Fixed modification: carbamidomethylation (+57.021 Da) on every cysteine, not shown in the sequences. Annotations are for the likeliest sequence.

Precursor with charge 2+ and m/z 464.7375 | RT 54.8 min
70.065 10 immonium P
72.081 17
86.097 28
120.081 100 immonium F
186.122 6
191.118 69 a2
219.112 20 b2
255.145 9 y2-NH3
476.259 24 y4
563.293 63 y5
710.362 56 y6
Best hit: AFFSGFPR
Confidence in the match: 0.90
Close rivals: -
Modifications: none | Elemental formula: C46H61N11O10 | Intensity explained: 87% | Bonds covered: 3 of 7 | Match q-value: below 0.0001 | Protein match: Citrate synthase (RAM_43260, A0A9R0P6E0) | Residues: 129-136 | Measured neutral mass: 927.460 Da | Order not shown by the fragments: A1-F2, G5-R8

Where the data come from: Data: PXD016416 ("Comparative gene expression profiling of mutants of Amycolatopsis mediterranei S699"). organism=Amycolatopsis mediterranei S699. Sample conditions: material: cells. Digestion protease: trypsin. The instrument in this experiment was Q Exactive.